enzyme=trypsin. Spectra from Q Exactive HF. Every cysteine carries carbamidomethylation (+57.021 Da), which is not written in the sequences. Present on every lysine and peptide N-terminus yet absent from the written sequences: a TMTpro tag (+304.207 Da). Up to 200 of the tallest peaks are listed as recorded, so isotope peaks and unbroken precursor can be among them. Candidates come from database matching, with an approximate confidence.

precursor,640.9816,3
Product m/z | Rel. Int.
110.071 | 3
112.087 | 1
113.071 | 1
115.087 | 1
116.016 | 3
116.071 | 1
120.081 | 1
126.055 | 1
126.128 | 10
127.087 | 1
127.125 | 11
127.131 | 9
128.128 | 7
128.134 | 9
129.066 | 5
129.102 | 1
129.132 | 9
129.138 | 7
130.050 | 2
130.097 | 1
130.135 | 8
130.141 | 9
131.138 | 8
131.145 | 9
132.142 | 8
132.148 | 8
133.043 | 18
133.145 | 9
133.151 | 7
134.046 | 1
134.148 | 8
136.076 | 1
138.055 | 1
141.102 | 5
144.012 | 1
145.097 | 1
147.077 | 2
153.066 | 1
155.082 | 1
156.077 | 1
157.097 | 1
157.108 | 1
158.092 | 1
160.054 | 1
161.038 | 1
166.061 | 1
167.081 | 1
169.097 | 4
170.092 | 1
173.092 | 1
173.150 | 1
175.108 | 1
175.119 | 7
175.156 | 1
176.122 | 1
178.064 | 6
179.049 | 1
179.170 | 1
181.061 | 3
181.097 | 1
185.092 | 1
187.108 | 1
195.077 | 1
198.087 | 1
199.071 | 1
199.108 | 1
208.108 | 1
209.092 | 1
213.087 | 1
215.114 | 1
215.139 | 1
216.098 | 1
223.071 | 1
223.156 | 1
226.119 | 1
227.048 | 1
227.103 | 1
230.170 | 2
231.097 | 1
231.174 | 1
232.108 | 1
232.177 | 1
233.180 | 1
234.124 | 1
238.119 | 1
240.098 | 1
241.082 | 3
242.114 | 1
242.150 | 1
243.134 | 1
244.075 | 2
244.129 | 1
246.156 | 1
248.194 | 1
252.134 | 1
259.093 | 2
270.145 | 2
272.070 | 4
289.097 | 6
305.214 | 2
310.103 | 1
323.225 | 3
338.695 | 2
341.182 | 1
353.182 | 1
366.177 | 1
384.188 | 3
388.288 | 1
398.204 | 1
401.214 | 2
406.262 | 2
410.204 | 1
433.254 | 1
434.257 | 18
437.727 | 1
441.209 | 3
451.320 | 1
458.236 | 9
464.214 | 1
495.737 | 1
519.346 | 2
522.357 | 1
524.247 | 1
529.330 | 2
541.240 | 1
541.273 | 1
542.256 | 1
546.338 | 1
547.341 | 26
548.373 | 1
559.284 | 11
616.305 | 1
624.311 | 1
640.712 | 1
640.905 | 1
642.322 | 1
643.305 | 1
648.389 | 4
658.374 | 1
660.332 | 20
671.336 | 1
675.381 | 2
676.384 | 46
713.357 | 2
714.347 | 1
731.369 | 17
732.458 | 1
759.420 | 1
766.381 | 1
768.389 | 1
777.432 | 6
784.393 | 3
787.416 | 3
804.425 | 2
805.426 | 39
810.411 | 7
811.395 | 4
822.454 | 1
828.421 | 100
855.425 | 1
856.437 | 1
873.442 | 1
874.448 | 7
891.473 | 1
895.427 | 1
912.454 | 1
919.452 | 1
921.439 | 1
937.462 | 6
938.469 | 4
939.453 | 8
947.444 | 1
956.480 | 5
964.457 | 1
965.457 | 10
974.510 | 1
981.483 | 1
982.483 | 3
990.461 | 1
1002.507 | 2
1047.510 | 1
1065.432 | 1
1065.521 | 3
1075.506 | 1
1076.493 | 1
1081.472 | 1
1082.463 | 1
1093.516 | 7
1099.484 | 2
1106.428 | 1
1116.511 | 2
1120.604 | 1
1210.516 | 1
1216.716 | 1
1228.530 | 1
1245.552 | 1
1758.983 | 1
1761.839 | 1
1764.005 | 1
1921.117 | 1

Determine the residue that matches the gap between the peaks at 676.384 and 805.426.
A gap of 129.042 fits glutamate (E), residue mass 129.043.

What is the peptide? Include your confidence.
ELEECQPATTGPER
Estimated confidence: 99%

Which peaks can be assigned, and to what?
175.119 y(1)
401.214 y(3)
458.236 y(4)
559.284 y(5)
660.332 y(6)
731.369 y(7)
828.421 y(8)
956.480 y(9)
1116.511 y(10)
1245.552 y(11)
434.257 b(1)
547.341 b(2)
676.384 b(3)
805.426 b(4)
965.457 b(5)
1093.516 b(6)
157.108 y(1)-H2O
158.092 y(1)-NH3
384.188 y(3)-NH3
441.209 y(4)-NH3
541.273 y(5)-H2O
542.256 y(5)-NH3
643.305 y(6)-NH3
713.357 y(7)-H2O
714.347 y(7)-NH3
810.411 y(8)-H2O
811.395 y(8)-NH3
939.453 y(9)-NH3
1099.484 y(10)-NH3
1228.530 y(11)-NH3
529.330 b(2)-H2O
658.374 b(3)-H2O
787.416 b(4)-H2O
947.444 b(5)-H2O
1075.506 b(6)-H2O
1076.493 b(6)-NH3
406.262 a(1)
519.346 a(2)
648.389 a(3)
777.432 a(4)
937.462 a(5)
1065.521 a(6)
127.087 internal GP-CO
141.102 internal PA-CO
145.097 internal AT-CO
155.082 internal GP
169.097 internal PA
173.092 internal AT
199.108 internal PE-CO
209.092 internal PE-H2O
215.139 internal LE-CO
226.119 internal QP
227.103 internal PE
231.097 internal EE-CO
241.082 internal EE-H2O
243.134 internal LE
252.134 internal PAT-H2O
259.093 internal EE
270.145 internal PAT
289.097 internal CQ
398.204 internal QPAT
112.087 imm. R-NH3
133.043 imm. C(cam)
305.214 whole tag
126.128 reporter ion
127.125 reporter ion
127.131 reporter ion
128.128 reporter ion
128.134 reporter ion
129.132 reporter ion
129.138 reporter ion
130.135 reporter ion
130.141 reporter ion
131.138 reporter ion
131.145 reporter ion
132.142 reporter ion
132.148 reporter ion
133.145 reporter ion
133.151 reporter ion
134.148 reporter ion
134.046 imm. C(cam) isotope
176.122 y(1) isotope
938.469 a(5) isotope

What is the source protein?
Immunoglobulin superfamily, DCC subclass, member 4 (Igdcc4, A0ABK0LS12), residues 1276 to 1289 (not unique: other genes encoding it, 1).

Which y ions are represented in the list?
y1, y3, y4, y5, y6, y7, y8, y9, y10 and y11.

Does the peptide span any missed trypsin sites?
Count: 0.